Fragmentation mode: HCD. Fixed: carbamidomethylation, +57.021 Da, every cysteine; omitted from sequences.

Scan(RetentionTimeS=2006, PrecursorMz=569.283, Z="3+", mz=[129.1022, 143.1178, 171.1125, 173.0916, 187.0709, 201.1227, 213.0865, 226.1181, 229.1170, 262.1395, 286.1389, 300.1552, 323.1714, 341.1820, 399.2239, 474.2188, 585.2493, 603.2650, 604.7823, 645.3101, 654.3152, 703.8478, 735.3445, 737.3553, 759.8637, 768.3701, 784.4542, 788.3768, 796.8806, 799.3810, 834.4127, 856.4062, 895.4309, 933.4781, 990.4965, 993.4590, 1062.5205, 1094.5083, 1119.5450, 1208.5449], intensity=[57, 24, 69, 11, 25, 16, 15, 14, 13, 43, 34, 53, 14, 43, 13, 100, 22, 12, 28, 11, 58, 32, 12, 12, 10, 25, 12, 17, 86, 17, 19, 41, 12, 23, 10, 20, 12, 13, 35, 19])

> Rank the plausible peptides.
1. LGEVVNTHGPVEPDKD (high, 99%)

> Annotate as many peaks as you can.
474.22  y4
796.88  y15 2+
171.11  b2
654.32  y12 2+
300.16  b3
262.14  y2
341.18  internal-PDK
856.41  y8
286.14  internal-GEV
703.85  y13 2+
604.78  y11 2+
187.07  internal-GE
768.37  y14 2+
143.12  a2
585.25  y5-H2O
993.46  y9
1208.54  y11
799.38  y7
201.12  internal-EV-CO
213.09  internal-PD
229.12  internal-EV
1094.51  y10
399.22  b4
603.27  y5
645.31  y12-H2O 2+
759.86  y14-NH3 2+

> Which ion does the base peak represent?
m/z 474.2188 corresponds to y4, i.e. the last 4 residues (PDKD), charge 1+.

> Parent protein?
Glycylpeptide N-tetradecanoyltransferase 1 (NMT1, P30419), residues 128 to 143.

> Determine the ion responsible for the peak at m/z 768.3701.
The signal at m/z 768.3701 corresponds to y14 2+, namely the last 14 residues (EVVNTHGPVEPDKD), charge 2+.